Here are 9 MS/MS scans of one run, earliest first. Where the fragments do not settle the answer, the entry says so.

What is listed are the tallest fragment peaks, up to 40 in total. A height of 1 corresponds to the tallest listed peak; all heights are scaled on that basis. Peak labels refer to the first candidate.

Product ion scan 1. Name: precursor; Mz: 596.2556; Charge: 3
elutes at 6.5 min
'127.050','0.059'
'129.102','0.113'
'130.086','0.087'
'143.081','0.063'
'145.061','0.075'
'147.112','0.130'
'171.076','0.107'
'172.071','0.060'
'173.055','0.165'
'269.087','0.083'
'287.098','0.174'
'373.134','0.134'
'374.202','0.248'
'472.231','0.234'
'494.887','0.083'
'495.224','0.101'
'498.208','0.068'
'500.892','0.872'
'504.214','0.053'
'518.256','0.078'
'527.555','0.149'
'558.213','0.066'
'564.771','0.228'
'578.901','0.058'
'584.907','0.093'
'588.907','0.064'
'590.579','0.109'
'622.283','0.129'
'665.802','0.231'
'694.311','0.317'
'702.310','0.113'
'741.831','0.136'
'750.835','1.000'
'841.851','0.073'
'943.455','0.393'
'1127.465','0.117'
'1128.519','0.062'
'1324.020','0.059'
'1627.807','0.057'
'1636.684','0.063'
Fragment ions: 147.112 [y1+] | 374.202 [y4+] | 518.256 [y6+] | 943.455 [y10+] | 472.231 [y10++] | 564.771 [y12++] | 622.283 [y13++] | 665.802 [y14++] | 694.311 [y15++] | 750.835 [y16++] | 500.892 [y16+++] | 173.055 [b2+] | 287.098 [b3+] | 129.102 [y1-H2O+] | 130.086 [y1-NH3+] | 741.831 [y16-H2O++] | 269.087 [b3-H2O+] | 145.061 [a2+] | 590.579 [p-NH3+++] | 143.081 [int P[+15.9949]G-CO] | 171.076 [int P[+15.9949]G] | 172.071 [int GN] | 373.134 [int P[+15.9949]GSD] | 558.213 [int P[+15.9949]GSDGQ]
Candidate: DGNP[+15.9949]GSDGQPGRDGSP[+15.9949]GGK 75%; alternatively something else 25%

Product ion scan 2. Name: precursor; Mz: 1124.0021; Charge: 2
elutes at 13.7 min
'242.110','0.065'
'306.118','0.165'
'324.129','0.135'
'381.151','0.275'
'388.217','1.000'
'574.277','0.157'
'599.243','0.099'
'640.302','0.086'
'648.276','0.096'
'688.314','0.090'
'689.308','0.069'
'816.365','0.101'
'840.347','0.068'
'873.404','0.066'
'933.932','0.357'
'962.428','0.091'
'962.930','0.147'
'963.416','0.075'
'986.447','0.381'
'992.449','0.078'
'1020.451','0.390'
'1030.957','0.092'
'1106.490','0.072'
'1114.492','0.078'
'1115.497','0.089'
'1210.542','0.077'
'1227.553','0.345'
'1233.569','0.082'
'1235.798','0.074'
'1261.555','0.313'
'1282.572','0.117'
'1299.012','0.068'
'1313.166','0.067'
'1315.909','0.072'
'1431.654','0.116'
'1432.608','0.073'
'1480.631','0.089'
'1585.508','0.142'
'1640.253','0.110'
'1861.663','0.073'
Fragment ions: 388.217 [y4+] | 574.277 [y6+] | 688.314 [y7+] | 873.404 [y9+] | 986.447 [y10+] | 1114.492 [y12+] | 1227.553 [y13+] | 933.932 [y20++] | 962.428 [y21++] | 1030.957 [y22++] | 324.129 [b3+] | 381.151 [b4+] | 648.276 [b7+] | 816.365 [b9+] | 1020.451 [b11+] | 1261.555 [b14+] | 1210.542 [y13-NH3+] | 306.118 [b3-H2O+] | 992.449 [a11+] | 1115.497 [p-NH3++] | 242.110 [int P[+15.9949]GA] | 599.243 [int P[+15.9949]GQNGE] | 962.930 [y21++ isotope]
Candidate: GEHGPP[+15.9949]GPAGFP[+15.9949]GAP[+15.9949]GQNGEP[+15.9949]GAK 70%; alternatively something else 30%

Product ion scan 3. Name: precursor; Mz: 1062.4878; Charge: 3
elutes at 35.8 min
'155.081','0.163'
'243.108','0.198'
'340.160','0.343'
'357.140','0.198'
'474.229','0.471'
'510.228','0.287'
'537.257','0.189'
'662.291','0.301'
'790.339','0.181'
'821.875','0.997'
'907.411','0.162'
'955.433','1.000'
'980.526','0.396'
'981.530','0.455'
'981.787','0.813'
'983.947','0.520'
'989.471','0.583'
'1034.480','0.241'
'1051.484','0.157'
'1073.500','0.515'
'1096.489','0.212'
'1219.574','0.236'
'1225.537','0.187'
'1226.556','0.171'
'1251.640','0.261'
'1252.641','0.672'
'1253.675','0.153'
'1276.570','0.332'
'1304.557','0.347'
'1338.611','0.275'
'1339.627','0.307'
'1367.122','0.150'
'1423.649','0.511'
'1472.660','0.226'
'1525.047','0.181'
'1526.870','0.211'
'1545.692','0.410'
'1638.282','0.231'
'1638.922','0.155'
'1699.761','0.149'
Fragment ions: 474.229 [y4+] | 662.291 [y6+] | 790.339 [y7+] | 1073.500 [y10+] | 537.257 [y10++] | 1545.692 [y16+] | 821.875 [y17++] | 1699.761 [y18+] | 955.433 [y20++] | 983.947 [y21++] | 1096.489 [y24++] | 1338.611 [y29++] | 1367.122 [y30++] | 1423.649 [y31++] | 243.108 [b4+] | 340.160 [b5+] | 510.228 [b7+] | 1051.484 [b13+] | 1219.574 [b15+] | 1276.570 [b16+] | 155.081 [int GP] | 357.140 [int GP[+15.9949]EG]
Candidate: GGAGPP[+15.9949]GP[+15.9949]EGGKGPAGPP[+15.9949]GPP[+15.9949]GASGSP[+15.9949]GLQGMP[+15.9949]GER 35%; alternatively something else 65%

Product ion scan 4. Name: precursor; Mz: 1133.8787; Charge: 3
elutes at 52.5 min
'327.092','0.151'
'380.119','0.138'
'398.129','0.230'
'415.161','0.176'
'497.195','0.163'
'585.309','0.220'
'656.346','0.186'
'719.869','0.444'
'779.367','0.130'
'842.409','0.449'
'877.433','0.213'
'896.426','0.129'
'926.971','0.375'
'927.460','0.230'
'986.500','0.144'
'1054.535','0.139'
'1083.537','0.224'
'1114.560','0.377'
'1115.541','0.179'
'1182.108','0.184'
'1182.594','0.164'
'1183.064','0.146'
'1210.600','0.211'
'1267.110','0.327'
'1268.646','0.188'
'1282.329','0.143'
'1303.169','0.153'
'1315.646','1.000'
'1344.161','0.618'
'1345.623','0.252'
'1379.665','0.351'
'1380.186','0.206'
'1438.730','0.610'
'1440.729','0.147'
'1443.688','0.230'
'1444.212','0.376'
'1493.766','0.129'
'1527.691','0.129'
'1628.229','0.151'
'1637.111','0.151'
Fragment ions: 585.309 [y6+] | 656.346 [y7+] | 842.409 [y9+] | 1268.646 [y14+] | 1438.730 [y16+] | 719.869 [y16++] | 926.971 [y20++] | 1054.535 [y23++] | 1182.108 [y26++] | 1210.600 [y27++] | 1267.110 [y28++] | 1315.646 [y29++] | 1344.161 [y30++] | 1379.665 [y31++] | 1443.688 [y33++] | 415.161 [b5+] | 327.092 [b4-NH3+] | 398.129 [b5-NH3+] | 497.195 [b6-NH3+]
Candidate: GNDGAVGAAGPP[+15.9949]GPTGPTGPP[+15.9949]GFP[+15.9949]GAVGAKGEAGPQGAR 35%; alternatively something else 65%

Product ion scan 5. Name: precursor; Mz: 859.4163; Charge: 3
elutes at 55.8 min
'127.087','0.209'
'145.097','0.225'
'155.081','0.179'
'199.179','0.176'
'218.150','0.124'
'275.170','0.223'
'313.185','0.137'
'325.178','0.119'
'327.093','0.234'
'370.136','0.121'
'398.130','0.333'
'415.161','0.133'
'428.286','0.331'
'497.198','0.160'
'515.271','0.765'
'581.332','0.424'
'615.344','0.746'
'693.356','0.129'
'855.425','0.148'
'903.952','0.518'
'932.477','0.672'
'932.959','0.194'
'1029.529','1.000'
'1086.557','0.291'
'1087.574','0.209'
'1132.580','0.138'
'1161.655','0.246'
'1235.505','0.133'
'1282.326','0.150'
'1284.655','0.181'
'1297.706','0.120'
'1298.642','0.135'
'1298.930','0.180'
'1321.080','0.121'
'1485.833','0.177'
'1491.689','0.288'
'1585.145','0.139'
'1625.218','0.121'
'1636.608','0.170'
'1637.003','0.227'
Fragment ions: 218.150 [y2+] | 275.170 [y3+] | 615.344 [y7+] | 932.477 [y10+] | 1029.529 [y11+] | 515.271 [y11++] | 1086.557 [y12+] | 1284.655 [y14+] | 855.425 [y19++] | 903.952 [y20++] | 327.093 [b4-NH3+] | 398.130 [b5-NH3+] | 497.198 [b6-NH3+] | 127.087 [int GP-CO] | 155.081 [int GP]
Candidate: GNDGAVGAAGPP[+15.9949]GPTGPTGPP[+15.9949]GFP[+15.9949]GAVGAK 35%; alternatively something else 65%

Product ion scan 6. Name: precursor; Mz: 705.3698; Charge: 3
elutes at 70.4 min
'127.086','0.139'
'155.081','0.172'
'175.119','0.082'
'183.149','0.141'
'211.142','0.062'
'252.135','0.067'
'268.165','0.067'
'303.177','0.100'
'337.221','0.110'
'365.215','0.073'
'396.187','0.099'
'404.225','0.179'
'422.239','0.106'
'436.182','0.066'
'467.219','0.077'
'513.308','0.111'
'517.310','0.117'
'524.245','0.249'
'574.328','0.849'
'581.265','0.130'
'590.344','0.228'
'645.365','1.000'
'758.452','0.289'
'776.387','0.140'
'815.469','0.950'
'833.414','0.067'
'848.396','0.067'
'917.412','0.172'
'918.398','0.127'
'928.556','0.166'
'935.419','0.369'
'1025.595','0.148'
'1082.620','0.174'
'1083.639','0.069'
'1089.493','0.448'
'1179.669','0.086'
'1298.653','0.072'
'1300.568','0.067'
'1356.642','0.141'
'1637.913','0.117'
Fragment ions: 175.119 [y1+] | 303.177 [y3+] | 404.225 [y4+] | 517.310 [y5+] | 574.328 [y6+] | 645.365 [y7+] | 758.452 [y8+] | 815.469 [y9+] | 928.556 [y10+] | 513.308 [y11++] | 1082.620 [y12+] | 590.344 [y13++] | 155.081 [b2+] | 396.187 [b5+] | 524.245 [b6+] | 581.265 [b7+] | 848.396 [b10+] | 935.419 [b11+] | 1089.493 [b13+] | 1356.642 [b16+] | 917.412 [b11-H2O+] | 918.398 [b11-NH3+] | 127.086 [a2+] | 183.149 [int PL-CO] | 211.142 [int PL] | 252.135 [int PGP] | 268.165 [int GPL] | 365.215 [int PGPL] | 422.239 [int PGPLG]
Candidate: GPP[+15.9949]GAQGPP[+15.9949]GSPGPLGIAGLTGAR 70%; alternatively something else 30%

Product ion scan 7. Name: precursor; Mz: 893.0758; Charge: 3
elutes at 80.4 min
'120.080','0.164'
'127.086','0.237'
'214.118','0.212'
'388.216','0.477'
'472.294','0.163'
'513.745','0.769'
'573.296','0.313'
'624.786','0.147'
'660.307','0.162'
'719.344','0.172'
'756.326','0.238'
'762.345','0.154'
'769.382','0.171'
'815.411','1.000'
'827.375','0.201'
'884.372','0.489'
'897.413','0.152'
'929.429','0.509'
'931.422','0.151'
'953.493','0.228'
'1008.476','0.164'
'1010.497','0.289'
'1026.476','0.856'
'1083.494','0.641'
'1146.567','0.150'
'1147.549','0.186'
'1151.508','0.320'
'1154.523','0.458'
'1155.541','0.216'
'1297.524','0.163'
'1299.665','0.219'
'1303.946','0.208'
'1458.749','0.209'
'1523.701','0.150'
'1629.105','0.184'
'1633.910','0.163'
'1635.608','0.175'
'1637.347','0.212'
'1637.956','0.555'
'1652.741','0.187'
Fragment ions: 388.216 [y4+] | 573.296 [y6+] | 929.429 [y10+] | 1026.476 [y11+] | 513.745 [y11++] | 1083.494 [y12+] | 1154.523 [y13+] | 897.413 [y20++] | 756.326 [b8+] | 827.375 [b9+] | 884.372 [b10+] | 1151.508 [b13+] | 624.786 [b14++] | 660.307 [b15++] | 1523.701 [b17+] | 762.345 [b17++] | 931.422 [b21++] | 1008.476 [y11-H2O+] | 214.118 [a3+] | 120.080 [imm(F)]
Candidate: GAP[+15.9949]GDRGEAGPP[+15.9949]GPAGFAGPP[+15.9949]GADGQP[+15.9949]GAK 35%; alternatively something else 65%

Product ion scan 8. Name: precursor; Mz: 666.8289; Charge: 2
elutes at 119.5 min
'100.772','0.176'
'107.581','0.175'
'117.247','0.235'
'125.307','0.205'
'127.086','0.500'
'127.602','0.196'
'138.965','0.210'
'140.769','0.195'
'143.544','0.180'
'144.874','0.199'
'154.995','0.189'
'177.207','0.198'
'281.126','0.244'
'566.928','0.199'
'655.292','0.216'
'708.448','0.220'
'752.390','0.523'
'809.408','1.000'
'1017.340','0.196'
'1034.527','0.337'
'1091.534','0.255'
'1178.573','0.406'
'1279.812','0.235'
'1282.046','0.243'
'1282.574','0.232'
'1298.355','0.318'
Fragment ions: 752.390 [y8+] | 809.408 [y9+] | 1034.527 [y11+] | 1091.534 [y12+] | 1178.573 [y13+] | 281.126 [b4-H2O+] | 127.086 [a2+]
Candidate: GPSGPQGPSGPP[+15.9949]GPK 35%; alternatively something else 65%

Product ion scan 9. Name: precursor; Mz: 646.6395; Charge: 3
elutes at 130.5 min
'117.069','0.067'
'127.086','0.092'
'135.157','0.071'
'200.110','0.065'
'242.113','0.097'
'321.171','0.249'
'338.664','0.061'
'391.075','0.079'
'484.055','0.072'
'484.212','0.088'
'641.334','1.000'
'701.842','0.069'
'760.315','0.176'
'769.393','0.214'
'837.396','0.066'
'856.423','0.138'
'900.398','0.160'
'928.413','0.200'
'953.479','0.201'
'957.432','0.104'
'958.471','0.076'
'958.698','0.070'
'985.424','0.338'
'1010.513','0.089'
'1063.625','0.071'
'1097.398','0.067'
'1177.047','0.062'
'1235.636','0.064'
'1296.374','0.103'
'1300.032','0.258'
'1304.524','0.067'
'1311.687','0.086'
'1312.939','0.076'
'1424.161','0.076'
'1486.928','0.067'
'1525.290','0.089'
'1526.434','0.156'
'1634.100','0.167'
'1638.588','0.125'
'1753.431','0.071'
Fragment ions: 641.334 [y7+] | 321.171 [y7++] | 769.393 [y9+] | 856.423 [y10+] | 953.479 [y11+] | 1010.513 [y12+] | 760.315 [b8+] | 928.413 [b10+] | 985.424 [b11+] | 484.212 [b11-H2O++] | 957.432 [a11+] | 242.113 [int GPS]
Candidate: SGDRGETGPAGPSGAP[+15.9949]GPAGAR 35%; alternatively something else 65%

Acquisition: Peptides were produced with trypsin as the protease. Instrument for these spectra: LTQ Orbitrap Velos.